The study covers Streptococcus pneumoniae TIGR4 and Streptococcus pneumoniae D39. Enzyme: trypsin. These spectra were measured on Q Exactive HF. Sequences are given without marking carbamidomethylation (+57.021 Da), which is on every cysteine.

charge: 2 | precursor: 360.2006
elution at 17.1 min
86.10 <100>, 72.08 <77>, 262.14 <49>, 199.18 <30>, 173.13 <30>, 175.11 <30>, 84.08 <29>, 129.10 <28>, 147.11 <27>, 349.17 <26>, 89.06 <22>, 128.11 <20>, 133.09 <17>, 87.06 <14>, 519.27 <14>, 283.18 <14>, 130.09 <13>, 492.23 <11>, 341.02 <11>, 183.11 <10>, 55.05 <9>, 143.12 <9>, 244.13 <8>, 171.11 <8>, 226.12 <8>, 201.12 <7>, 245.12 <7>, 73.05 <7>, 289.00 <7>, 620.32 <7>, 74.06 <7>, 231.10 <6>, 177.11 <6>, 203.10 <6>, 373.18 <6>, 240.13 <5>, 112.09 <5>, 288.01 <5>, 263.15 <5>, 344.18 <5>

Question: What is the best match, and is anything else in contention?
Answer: {"VTGLSDK": 0.98}

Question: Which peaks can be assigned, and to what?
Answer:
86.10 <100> imm L/I, 72.08 <77> imm V, 262.14 <49> y2, 199.18 <30> ?, 173.13 <30> a2, 175.11 <30> ?, 84.08 <29> imm K-17, 129.10 <28> y1-18, 147.11 <27> y1, 349.17 <26> y3, 89.06 <22> ?, 128.11 <20> ?, 133.09 <17> ?, 87.06 <14> ?, 519.27 <14> y5, 283.18 <14> ?, 130.09 <13> y1-17, 492.23 <11> ?, 341.02 <11> ?, 183.11 <10> b2-18, 55.05 <9> ?, 143.12 <9> internal GL-28, 244.13 <8> y2-18, 171.11 <8> internal GL, 226.12 <8> ?, 201.12 <7> b2, 245.12 <7> y2-17, 73.05 <7> ?, 289.00 <7> ?, 620.32 <7> y6, 74.06 <7> imm T, 231.10 <6> ?, 177.11 <6> ?, 203.10 <6> ?, 373.18 <6> ?, 240.13 <5> b3-18, 112.09 <5> ?, 288.01 <5> ?, 263.15 <5> ?, 344.18 <5> ?

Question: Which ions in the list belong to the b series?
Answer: b2.